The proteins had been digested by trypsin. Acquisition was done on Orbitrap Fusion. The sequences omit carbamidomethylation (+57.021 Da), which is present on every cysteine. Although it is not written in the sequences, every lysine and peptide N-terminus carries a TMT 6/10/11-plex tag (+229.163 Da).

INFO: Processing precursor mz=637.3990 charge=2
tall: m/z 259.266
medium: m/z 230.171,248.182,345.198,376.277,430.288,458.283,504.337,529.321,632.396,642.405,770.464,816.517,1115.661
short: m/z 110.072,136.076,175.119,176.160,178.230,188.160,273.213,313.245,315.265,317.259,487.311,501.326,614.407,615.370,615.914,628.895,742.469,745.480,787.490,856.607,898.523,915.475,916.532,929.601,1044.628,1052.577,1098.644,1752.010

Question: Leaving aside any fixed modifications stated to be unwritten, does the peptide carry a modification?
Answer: Nope.

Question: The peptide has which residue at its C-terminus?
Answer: It is lysine (K).

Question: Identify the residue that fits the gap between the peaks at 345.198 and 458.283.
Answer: The separation is 113.085, consistent with leucine or isoleucine (L/I) at residue mass 113.084.

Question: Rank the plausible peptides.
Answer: {"DIAIQQK": 0.99}

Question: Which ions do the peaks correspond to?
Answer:
- cleaved tag, 230.171
- b1, 345.198
- y1, 376.277
- a2, 430.288
- b2, 458.283
- y2-NH3, 487.311
- a3, 501.326
- y2, 504.337
- b3, 529.321
- a4, 614.407
- y3-NH3, 615.370
- y3, 632.396
- b4, 642.405
- a5, 742.469
- y4, 745.480
- b5, 770.464
- y5, 816.517
- b6, 898.523
- y6, 929.601